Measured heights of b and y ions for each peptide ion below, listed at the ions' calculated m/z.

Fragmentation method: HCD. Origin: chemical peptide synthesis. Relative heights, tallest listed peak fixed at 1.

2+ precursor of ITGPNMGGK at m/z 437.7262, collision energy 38
m/z = 147.113, ab = 0.336, assignment = y(1) | m/z = 204.134, ab = 0.192, assignment = y(2) | m/z = 215.139, ab = 0.248, assignment = b(2) |
m/z = 261.156, ab = 0.627, assignment = y(3) | m/z = 302.150, ab = 0.199, assignment = y(6)^2 | m/z = 330.660, ab = 0.052, assignment = y(7)^2 |
m/z = 381.184, ab = 0.157, assignment = y(8)^2 | m/z = 392.196, ab = 0.854, assignment = y(4) | m/z = 506.239, ab = 0.333, assignment = y(5) |
m/z = 603.292, ab = 0.569, assignment = y(6) | m/z = 660.313, ab = 1.000, assignment = y(7) | m/z = 761.361, ab = 0.582, assignment = y(8)

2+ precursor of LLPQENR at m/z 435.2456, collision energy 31
m/z = 175.119, ab = 0.126, assignment = y(1) | m/z = 227.175, ab = 0.101, assignment = b(2) | m/z = 289.162, ab = 0.051, assignment = y(2) |
m/z = 322.162, ab = 1.000, assignment = y(5)^2 | m/z = 378.704, ab = 0.012, assignment = y(6)^2 | m/z = 418.204, ab = 0.101, assignment = y(3) |
m/z = 546.263, ab = 0.160, assignment = y(4) | m/z = 643.316, ab = 0.771, assignment = y(5) | m/z = 756.400, ab = 0.014, assignment = y(6)

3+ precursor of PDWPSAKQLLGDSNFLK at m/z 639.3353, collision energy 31
m/z = 147.113, ab = 0.091, assignment = y(1) | m/z = 213.087, ab = 0.607, assignment = b(2) | m/z = 260.197, ab = 0.061, assignment = y(2) |
m/z = 261.158, ab = 0.025, assignment = y(4)^2 | m/z = 399.166, ab = 0.318, assignment = b(3) | m/z = 407.265, ab = 0.033, assignment = y(3) |
m/z = 455.725, ab = 0.072, assignment = b(8)^2 | m/z = 496.219, ab = 0.031, assignment = b(4) | m/z = 512.267, ab = 0.110, assignment = b(9)^2 |
m/z = 521.308, ab = 0.013, assignment = y(4) | m/z = 568.809, ab = 0.010, assignment = b(10)^2 | m/z = 583.251, ab = 0.032, assignment = b(5) |
m/z = 608.340, ab = 0.161, assignment = y(5) | m/z = 631.859, ab = 0.049, assignment = y(11)^2 | m/z = 654.288, ab = 0.071, assignment = b(6) |
m/z = 667.377, ab = 0.046, assignment = y(12)^2 | m/z = 698.349, ab = 0.026, assignment = b(13)^2 | m/z = 710.893, ab = 0.097, assignment = y(13)^2 |
m/z = 723.367, ab = 0.070, assignment = y(6) | m/z = 755.370, ab = 0.036, assignment = b(14)^2 | m/z = 759.420, ab = 1.000, assignment = y(14)^2 |
m/z = 780.389, ab = 0.706, assignment = y(7) | m/z = 782.383, ab = 0.091, assignment = b(7) | m/z = 828.904, ab = 0.011, assignment = b(15)^2 |
m/z = 852.459, ab = 0.381, assignment = y(15)^2 | m/z = 893.473, ab = 0.412, assignment = y(8) | m/z = 909.973, ab = 0.172, assignment = y(16)^2 |
m/z = 1006.557, ab = 0.218, assignment = y(9) | m/z = 1023.526, ab = 0.060, assignment = b(9) | m/z = 1134.615, ab = 0.095, assignment = y(10) |
m/z = 1420.779, ab = 0.008, assignment = y(13)

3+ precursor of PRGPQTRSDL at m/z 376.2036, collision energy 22
m/z = 127.584, ab = 0.007, assignment = b(2)^2 | m/z = 132.102, ab = 0.096, assignment = y(1) | m/z = 156.095, ab = 0.020, assignment = b(3)^2 |
m/z = 247.129, ab = 0.019, assignment = y(2) | m/z = 254.161, ab = 0.060, assignment = b(2) | m/z = 268.651, ab = 0.226, assignment = b(5)^2 |
m/z = 296.158, ab = 0.007, assignment = y(5)^2 | m/z = 311.183, ab = 0.045, assignment = b(3) | m/z = 319.174, ab = 0.008, assignment = b(6)^2 |
m/z = 334.161, ab = 0.009, assignment = y(3) | m/z = 397.225, ab = 0.063, assignment = b(7)^2 | m/z = 408.235, ab = 0.015, assignment = b(4) |
m/z = 408.714, ab = 0.027, assignment = y(7)^2 | m/z = 437.225, ab = 0.036, assignment = y(8)^2 | m/z = 440.741, ab = 0.034, assignment = b(8)^2 |
m/z = 490.262, ab = 0.124, assignment = y(4) | m/z = 498.254, ab = 1.000, assignment = b(9)^2 | m/z = 515.275, ab = 0.141, assignment = y(9)^2 |
m/z = 536.294, ab = 0.024, assignment = b(5) | m/z = 591.310, ab = 0.430, assignment = y(5) | m/z = 719.368, ab = 0.055, assignment = y(6)

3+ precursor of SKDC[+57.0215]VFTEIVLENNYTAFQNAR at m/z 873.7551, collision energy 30
m/z = 175.119, ab = 0.310, assignment = y(1) | m/z = 360.199, ab = 0.177, assignment = y(3) | m/z = 488.258, ab = 0.242, assignment = y(4) |
m/z = 590.260, ab = 0.101, assignment = b(5) | m/z = 635.326, ab = 0.404, assignment = y(5) | m/z = 706.363, ab = 0.497, assignment = y(6) |
m/z = 807.411, ab = 1.000, assignment = y(7) | m/z = 967.419, ab = 0.370, assignment = b(8) | m/z = 970.474, ab = 0.511, assignment = y(8) |
m/z = 1080.503, ab = 0.426, assignment = b(9) | m/z = 1084.517, ab = 0.212, assignment = y(9) | m/z = 1179.571, ab = 0.312, assignment = b(10) |
m/z = 1198.560, ab = 0.286, assignment = y(10) | m/z = 1327.603, ab = 0.231, assignment = y(11) | m/z = 1440.687, ab = 0.167, assignment = y(12)

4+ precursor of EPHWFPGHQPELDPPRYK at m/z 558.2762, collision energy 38
m/z = 147.113, ab = 0.092, assignment = y(1) | m/z = 227.103, ab = 0.268, assignment = b(2) | m/z = 282.169, ab = 0.036, assignment = y(4)^2 |
m/z = 310.176, ab = 0.027, assignment = y(2) | m/z = 330.695, ab = 0.673, assignment = y(5)^2 | m/z = 364.162, ab = 0.065, assignment = b(3) |
m/z = 466.277, ab = 0.059, assignment = y(3) | m/z = 494.725, ab = 0.059, assignment = b(8)^2 | m/z = 550.241, ab = 0.137, assignment = b(4) |
m/z = 557.798, ab = 0.070, assignment = y(9)^2 | m/z = 563.330, ab = 0.844, assignment = y(4) | m/z = 607.281, ab = 0.019, assignment = b(10)^2 |
m/z = 660.383, ab = 1.000, assignment = y(5) | m/z = 697.309, ab = 0.026, assignment = b(5) | m/z = 775.410, ab = 0.031, assignment = y(6) |
m/z = 834.384, ab = 0.027, assignment = b(14)^2 | m/z = 851.383, ab = 0.016, assignment = b(7) | m/z = 1017.536, ab = 0.037, assignment = y(8) |
m/z = 1114.589, ab = 0.039, assignment = y(9) | m/z = 1116.501, ab = 0.019, assignment = b(9)

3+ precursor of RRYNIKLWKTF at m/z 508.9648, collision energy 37
m/z = 157.108, ab = 0.043, assignment = b(2)^2 | m/z = 166.086, ab = 1.000, assignment = y(1) | m/z = 267.134, ab = 0.368, assignment = y(2) |
m/z = 295.662, ab = 0.059, assignment = b(4)^2 | m/z = 352.204, ab = 0.033, assignment = b(5)^2 | m/z = 416.251, ab = 0.421, assignment = b(6)^2 |
m/z = 472.793, ab = 0.193, assignment = b(7)^2 | m/z = 476.273, ab = 0.049, assignment = b(3) | m/z = 565.833, ab = 0.303, assignment = b(8)^2 |
m/z = 629.880, ab = 0.428, assignment = b(9)^2 | m/z = 680.404, ab = 0.047, assignment = b(10)^2 | m/z = 703.400, ab = 0.095, assignment = b(5) |
m/z = 831.495, ab = 0.079, assignment = b(6) | m/z = 944.579, ab = 0.057, assignment = b(7)

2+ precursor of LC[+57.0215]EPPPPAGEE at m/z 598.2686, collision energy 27
m/z = 148.060, ab = 0.505, assignment = y(1) | m/z = 274.122, ab = 0.404, assignment = b(2) | m/z = 277.103, ab = 0.085, assignment = y(2) |
m/z = 334.124, ab = 0.157, assignment = y(3) | m/z = 403.165, ab = 0.263, assignment = b(3) | m/z = 405.162, ab = 0.088, assignment = y(4) |
m/z = 500.217, ab = 0.216, assignment = b(4) | m/z = 502.214, ab = 0.544, assignment = y(5) | m/z = 597.270, ab = 0.656, assignment = b(5) |
m/z = 599.267, ab = 1.000, assignment = y(6) | m/z = 694.323, ab = 0.496, assignment = b(6) | m/z = 696.320, ab = 0.453, assignment = y(7) |
m/z = 791.376, ab = 0.085, assignment = b(7) | m/z = 793.373, ab = 0.562, assignment = y(8) | m/z = 862.413, ab = 0.372, assignment = b(8) |
m/z = 919.434, ab = 0.371, assignment = b(9) | m/z = 922.415, ab = 0.016, assignment = y(9) | m/z = 1048.477, ab = 0.155, assignment = b(10)

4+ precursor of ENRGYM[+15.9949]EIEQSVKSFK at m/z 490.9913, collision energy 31
m/z = 147.113, ab = 0.877, assignment = y(1) | m/z = 244.093, ab = 0.053, assignment = b(2) | m/z = 255.158, ab = 0.082, assignment = y(4)^2 |
m/z = 294.181, ab = 0.187, assignment = y(2) | m/z = 348.208, ab = 0.131, assignment = y(6)^2 | m/z = 355.869, ab = 0.073, assignment = y(9)^3 |
m/z = 381.213, ab = 0.669, assignment = y(3) | m/z = 384.161, ab = 0.178, assignment = b(6)^2 | m/z = 400.194, ab = 0.090, assignment = b(3) |
m/z = 412.237, ab = 0.296, assignment = y(7)^2 | m/z = 448.682, ab = 0.152, assignment = b(7)^2 | m/z = 457.215, ab = 0.165, assignment = b(4) |
m/z = 476.759, ab = 0.960, assignment = y(8)^2 | m/z = 509.308, ab = 0.675, assignment = y(4) | m/z = 533.301, ab = 1.000, assignment = y(9)^2 |
m/z = 573.291, ab = 0.082, assignment = y(14)^3 | m/z = 597.822, ab = 0.874, assignment = y(10)^2 | m/z = 608.377, ab = 0.280, assignment = y(5) |
m/z = 611.305, ab = 0.184, assignment = y(15)^3 | m/z = 620.279, ab = 0.411, assignment = b(5) | m/z = 671.340, ab = 0.353, assignment = y(11)^2 |
m/z = 695.409, ab = 0.753, assignment = y(6) | m/z = 767.314, ab = 0.137, assignment = b(6) | m/z = 823.467, ab = 0.363, assignment = y(7) |
m/z = 896.357, ab = 0.122, assignment = b(7) | m/z = 952.510, ab = 0.453, assignment = y(8) | m/z = 1065.594, ab = 0.103, assignment = y(9)

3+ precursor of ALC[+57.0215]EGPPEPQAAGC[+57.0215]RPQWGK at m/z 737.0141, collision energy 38
m/z = 147.113, ab = 0.116, assignment = y(1) | m/z = 185.128, ab = 0.207, assignment = b(2) | m/z = 204.134, ab = 0.126, assignment = y(2) |
m/z = 345.159, ab = 0.258, assignment = b(3) | m/z = 390.214, ab = 0.181, assignment = y(3) | m/z = 615.325, ab = 0.219, assignment = y(5) |
m/z = 629.809, ab = 0.090, assignment = y(11)^2 | m/z = 678.336, ab = 0.903, assignment = y(12)^2 | m/z = 742.857, ab = 0.032, assignment = y(13)^2 |
m/z = 791.383, ab = 0.240, assignment = y(14)^2 | m/z = 839.910, ab = 0.833, assignment = y(15)^2 | m/z = 868.420, ab = 0.121, assignment = y(16)^2 |
m/z = 931.457, ab = 0.101, assignment = y(7) | m/z = 988.478, ab = 0.399, assignment = y(8) | m/z = 1059.515, ab = 0.396, assignment = y(9) |
m/z = 1130.552, ab = 0.467, assignment = y(10) | m/z = 1258.611, ab = 0.107, assignment = y(11) | m/z = 1355.664, ab = 1.000, assignment = y(12) |
m/z = 1484.706, ab = 0.089, assignment = y(13) | m/z = 1581.759, ab = 0.201, assignment = y(14)

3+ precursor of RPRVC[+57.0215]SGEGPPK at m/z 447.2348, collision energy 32
m/z = 147.113, ab = 0.080, assignment = y(1) | m/z = 244.166, ab = 0.067, assignment = y(2) | m/z = 341.218, ab = 0.027, assignment = y(3) |
m/z = 407.211, ab = 0.049, assignment = b(7)^2 | m/z = 471.732, ab = 0.168, assignment = b(8)^2 | m/z = 500.243, ab = 1.000, assignment = b(9)^2 |
m/z = 548.769, ab = 0.071, assignment = b(10)^2 | m/z = 592.298, ab = 0.031, assignment = y(11)^2

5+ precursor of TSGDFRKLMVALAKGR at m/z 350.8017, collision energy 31
m/z = 175.119, ab = 0.166, assignment = y(1) | m/z = 180.621, ab = 0.044, assignment = y(3)^2 | m/z = 189.087, ab = 0.073, assignment = b(2) |
m/z = 216.140, ab = 0.088, assignment = y(4)^2 | m/z = 232.140, ab = 0.543, assignment = y(2) | m/z = 272.682, ab = 0.148, assignment = y(5)^2 |
m/z = 308.200, ab = 0.227, assignment = y(6)^2 | m/z = 357.735, ab = 0.135, assignment = y(7)^2 | m/z = 360.235, ab = 0.564, assignment = y(3) |
m/z = 361.135, ab = 0.025, assignment = b(4) | m/z = 379.202, ab = 0.013, assignment = b(10)^3 | m/z = 423.255, ab = 0.091, assignment = y(8)^2 |
m/z = 431.272, ab = 1.000, assignment = y(4) | m/z = 463.955, ab = 0.116, assignment = y(12)^3 | m/z = 502.298, ab = 0.046, assignment = y(13)^3 |
m/z = 521.305, ab = 0.107, assignment = y(14)^3 | m/z = 544.357, ab = 0.481, assignment = y(5) | m/z = 615.394, ab = 0.616, assignment = y(6) |
m/z = 714.462, ab = 0.132, assignment = y(7) | m/z = 788.437, ab = 0.019, assignment = b(15)^2 | m/z = 845.503, ab = 0.032, assignment = y(8)

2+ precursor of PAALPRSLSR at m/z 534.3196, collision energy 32
m/z = 169.097, ab = 0.478, assignment = b(2) | m/z = 175.119, ab = 0.856, assignment = y(1) | m/z = 240.134, ab = 1.000, assignment = b(3) |
m/z = 262.151, ab = 0.039, assignment = y(2) | m/z = 353.218, ab = 0.330, assignment = b(4) | m/z = 358.214, ab = 0.180, assignment = y(6)^2 |
m/z = 375.235, ab = 0.036, assignment = y(3) | m/z = 403.748, ab = 0.024, assignment = b(8)^2 | m/z = 414.756, ab = 0.085, assignment = y(7)^2 |
m/z = 450.271, ab = 0.173, assignment = b(5) | m/z = 450.275, ab = 0.173, assignment = y(8)^2 | m/z = 462.267, ab = 0.149, assignment = y(4) |
m/z = 485.793, ab = 0.164, assignment = y(9)^2 | m/z = 606.372, ab = 0.069, assignment = b(6) | m/z = 693.404, ab = 0.037, assignment = b(7) |
m/z = 715.421, ab = 0.232, assignment = y(6) | m/z = 806.488, ab = 0.073, assignment = b(8) | m/z = 828.505, ab = 0.025, assignment = y(7) |
m/z = 893.520, ab = 0.424, assignment = b(9) | m/z = 899.542, ab = 0.069, assignment = y(8) | m/z = 970.579, ab = 0.025, assignment = y(9)

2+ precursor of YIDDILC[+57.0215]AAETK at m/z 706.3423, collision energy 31
m/z = 147.113, ab = 0.213, assignment = y(1) | m/z = 248.160, ab = 0.106, assignment = y(2) | m/z = 277.155, ab = 0.348, assignment = b(2) |
m/z = 377.203, ab = 0.089, assignment = y(3) | m/z = 392.182, ab = 0.104, assignment = b(3) | m/z = 448.240, ab = 0.141, assignment = y(4) |
m/z = 507.209, ab = 0.219, assignment = b(4) | m/z = 519.277, ab = 0.167, assignment = y(5) | m/z = 620.293, ab = 0.050, assignment = b(5) |
m/z = 679.308, ab = 0.413, assignment = y(6) | m/z = 792.392, ab = 0.540, assignment = y(7) | m/z = 905.476, ab = 0.128, assignment = y(8) |
m/z = 1020.503, ab = 0.253, assignment = y(9) | m/z = 1135.530, ab = 1.000, assignment = y(10) | m/z = 1248.614, ab = 0.073, assignment = y(11)